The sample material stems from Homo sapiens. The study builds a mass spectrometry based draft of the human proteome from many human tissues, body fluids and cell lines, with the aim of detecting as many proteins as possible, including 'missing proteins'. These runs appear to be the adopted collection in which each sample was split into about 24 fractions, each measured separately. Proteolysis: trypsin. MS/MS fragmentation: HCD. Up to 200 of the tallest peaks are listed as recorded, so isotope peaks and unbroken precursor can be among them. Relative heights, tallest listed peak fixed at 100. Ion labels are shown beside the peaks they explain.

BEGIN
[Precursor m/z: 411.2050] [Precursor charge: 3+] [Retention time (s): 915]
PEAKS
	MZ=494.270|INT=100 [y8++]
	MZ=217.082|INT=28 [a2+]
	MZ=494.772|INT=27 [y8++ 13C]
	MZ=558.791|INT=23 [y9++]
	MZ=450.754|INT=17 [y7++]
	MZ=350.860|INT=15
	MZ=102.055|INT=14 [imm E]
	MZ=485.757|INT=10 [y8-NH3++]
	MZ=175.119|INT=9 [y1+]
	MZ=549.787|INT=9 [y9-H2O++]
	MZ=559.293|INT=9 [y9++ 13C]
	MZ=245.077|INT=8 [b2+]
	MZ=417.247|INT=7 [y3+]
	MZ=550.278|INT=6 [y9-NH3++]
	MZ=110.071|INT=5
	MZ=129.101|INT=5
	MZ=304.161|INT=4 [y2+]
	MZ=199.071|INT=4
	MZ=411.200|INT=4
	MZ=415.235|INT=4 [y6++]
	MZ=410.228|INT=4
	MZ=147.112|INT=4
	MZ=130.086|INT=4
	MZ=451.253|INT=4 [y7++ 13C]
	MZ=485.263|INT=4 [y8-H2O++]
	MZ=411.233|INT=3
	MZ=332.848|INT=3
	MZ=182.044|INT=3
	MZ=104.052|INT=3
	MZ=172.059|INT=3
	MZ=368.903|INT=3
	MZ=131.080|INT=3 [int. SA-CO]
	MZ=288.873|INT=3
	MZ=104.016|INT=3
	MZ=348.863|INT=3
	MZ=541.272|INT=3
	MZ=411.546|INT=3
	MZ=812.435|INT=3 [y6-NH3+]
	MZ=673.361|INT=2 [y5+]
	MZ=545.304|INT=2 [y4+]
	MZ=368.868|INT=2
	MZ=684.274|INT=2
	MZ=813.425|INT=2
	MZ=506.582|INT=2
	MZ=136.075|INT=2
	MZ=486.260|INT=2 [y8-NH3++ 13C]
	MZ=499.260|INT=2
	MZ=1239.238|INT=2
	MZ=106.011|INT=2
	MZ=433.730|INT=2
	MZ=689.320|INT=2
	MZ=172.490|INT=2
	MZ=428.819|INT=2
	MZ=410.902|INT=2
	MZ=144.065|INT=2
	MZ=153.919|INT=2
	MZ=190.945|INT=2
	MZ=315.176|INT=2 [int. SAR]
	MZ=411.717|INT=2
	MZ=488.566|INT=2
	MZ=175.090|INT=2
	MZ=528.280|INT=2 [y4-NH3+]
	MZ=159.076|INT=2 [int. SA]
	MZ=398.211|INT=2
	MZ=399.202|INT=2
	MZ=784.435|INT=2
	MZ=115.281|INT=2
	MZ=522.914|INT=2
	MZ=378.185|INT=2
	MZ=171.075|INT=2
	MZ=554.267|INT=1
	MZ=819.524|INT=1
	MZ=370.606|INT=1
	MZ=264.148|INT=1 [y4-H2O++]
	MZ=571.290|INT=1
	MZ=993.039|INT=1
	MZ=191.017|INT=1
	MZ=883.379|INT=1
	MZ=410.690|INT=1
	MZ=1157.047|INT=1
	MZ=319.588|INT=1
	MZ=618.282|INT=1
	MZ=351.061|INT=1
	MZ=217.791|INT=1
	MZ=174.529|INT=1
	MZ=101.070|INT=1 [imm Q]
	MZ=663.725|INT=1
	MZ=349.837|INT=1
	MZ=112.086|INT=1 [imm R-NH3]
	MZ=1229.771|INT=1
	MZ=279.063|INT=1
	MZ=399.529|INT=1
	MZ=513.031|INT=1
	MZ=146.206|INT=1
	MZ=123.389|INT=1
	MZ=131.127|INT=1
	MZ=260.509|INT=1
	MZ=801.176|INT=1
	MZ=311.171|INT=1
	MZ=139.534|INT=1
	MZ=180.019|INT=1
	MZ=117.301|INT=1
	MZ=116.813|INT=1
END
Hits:
* N[+0.9840]ESARQQLER, probability 0.99
Mods: deamidation on N1 | Elemental formula: C48H82N18O20 | Calculated mass: 1230.5953 Da | Precursor mass error: -1.7 ppm | Bonds covered: 9 of 9 | Protein: Myosin-11 (MYH11, P35749) | Residues: 1783-1792 | Organism: Homo sapiens | Observed mass: 1230.593 Da | Residues the ladder does not order: none